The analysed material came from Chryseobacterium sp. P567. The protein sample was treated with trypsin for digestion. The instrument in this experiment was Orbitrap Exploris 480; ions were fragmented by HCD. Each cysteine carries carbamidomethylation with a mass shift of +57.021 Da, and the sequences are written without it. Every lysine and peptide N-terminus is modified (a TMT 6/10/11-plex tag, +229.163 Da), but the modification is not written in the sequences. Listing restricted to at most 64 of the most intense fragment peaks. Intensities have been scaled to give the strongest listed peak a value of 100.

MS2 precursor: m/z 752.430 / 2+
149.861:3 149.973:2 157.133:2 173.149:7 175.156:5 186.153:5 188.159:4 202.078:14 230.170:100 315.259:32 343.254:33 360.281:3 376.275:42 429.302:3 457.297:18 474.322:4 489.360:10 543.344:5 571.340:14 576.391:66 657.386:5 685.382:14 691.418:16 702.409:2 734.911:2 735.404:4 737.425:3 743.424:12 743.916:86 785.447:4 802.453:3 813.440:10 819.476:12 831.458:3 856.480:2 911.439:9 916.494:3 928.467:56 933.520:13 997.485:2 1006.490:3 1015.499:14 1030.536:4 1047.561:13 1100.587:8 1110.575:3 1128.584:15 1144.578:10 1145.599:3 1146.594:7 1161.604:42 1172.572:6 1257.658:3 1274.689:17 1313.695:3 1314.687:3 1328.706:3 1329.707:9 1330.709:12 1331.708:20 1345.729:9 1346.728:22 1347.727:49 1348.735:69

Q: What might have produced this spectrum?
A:
* INNNQDSLK | 0.99

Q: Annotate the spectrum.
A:
230.17  whole tag
315.26  a1
343.25  b1
376.28  y1
429.30  a2
457.30  b2
489.36  y2
543.34  a3
571.34  b3
576.39  y3
657.39  a4
685.38  b4
691.42  y4
743.42  precursor-H2O++
743.92  precursor-NH3++
785.45  a5
802.45  y5-NH3
813.44  b5
819.48  y5
911.44  b6-NH3
916.49  y6-NH3
928.47  b6
933.52  y6
997.49  b7-H2O
1015.50  b7
1030.54  y7-NH3
1047.56  y7
1100.59  a8
1110.58  b8-H2O
1128.58  b8
1144.58  y8-NH3
1161.60  y8

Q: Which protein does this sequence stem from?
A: Catalase (EG352_02945, A0AAD0YTC7, Chryseobacterium indologenes), residues 36 to 44; it is shared, with other genes numbering 2.

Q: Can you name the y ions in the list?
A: y1, y2, y3, y4, y5, y6, y7 and y8.

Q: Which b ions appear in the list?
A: b1, b2, b3, b4, b5, b6, b7 and b8.